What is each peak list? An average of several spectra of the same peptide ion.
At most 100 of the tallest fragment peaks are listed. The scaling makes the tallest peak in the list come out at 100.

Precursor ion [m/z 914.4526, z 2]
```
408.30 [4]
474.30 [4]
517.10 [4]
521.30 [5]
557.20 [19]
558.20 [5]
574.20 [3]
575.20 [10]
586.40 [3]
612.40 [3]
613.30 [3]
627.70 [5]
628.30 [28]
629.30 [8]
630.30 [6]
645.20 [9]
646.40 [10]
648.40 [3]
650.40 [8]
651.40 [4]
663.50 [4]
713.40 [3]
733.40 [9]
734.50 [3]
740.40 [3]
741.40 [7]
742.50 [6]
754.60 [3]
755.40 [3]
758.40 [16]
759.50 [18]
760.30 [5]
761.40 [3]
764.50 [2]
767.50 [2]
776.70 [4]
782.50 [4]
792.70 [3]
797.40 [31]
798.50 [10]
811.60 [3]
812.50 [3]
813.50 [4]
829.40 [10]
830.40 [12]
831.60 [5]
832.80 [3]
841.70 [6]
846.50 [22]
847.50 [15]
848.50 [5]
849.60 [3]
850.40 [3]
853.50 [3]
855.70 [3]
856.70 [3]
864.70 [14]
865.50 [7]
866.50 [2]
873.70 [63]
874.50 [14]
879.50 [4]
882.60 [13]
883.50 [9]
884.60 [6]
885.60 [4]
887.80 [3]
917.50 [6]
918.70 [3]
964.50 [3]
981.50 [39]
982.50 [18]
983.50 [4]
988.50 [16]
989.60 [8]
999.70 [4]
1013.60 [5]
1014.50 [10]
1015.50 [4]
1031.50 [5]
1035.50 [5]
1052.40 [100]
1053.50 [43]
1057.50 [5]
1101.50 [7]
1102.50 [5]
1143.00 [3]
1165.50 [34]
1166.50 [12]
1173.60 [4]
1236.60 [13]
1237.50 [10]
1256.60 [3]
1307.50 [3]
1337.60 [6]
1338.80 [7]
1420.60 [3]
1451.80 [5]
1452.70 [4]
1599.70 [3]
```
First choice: QTFNTAIAAIM[Oxidation]ELM[Oxidation]NK, 99%
Modifications: oxidation on M11 and oxidation on M14; Elemental formula: C78H130N20O26S2; Calculated mass: 1826.8907 Da; Bonds covered: 10 of 15; Organism: Escherichia coli
Peak identities: 408.30: y3; 521.30: y4; 650.40: y5; 797.40: y6; 981.50: y8; 1052.40: y9; 1165.50: y10; 1236.60: y11; 1337.60: y12; 1451.80: y13; 663.50: b6; 1031.50: b10; 1307.50: b12; 1420.60: b13; 964.50: y8-NH3; 1035.50: y9-NH3; 474.30: b4-NH3; 575.20: b5-NH3; 645.20: b6-H2O; 646.40: b6-NH3; 758.40: b7-H2O; 759.50: b7-NH3; 829.40: b8-H2O; 830.40: b8-NH3; 1013.60: b10-H2O; 1014.50: b10-NH3; 651.40: y5 iso1; 798.50: y6 iso1; 831.60: b8-NH3 iso1; 982.50: y8 iso1; 1015.50: b10-NH3 iso1; 1053.50: y9 iso1; 1166.50: y10 iso1; 1237.50: y11 iso1; 1452.70: y13 iso1

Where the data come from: The analysed material came from Escherichia coli. Method used for fragmentation: CID. Fragments were measured at unit resolution, so match them within 0.5 m/z.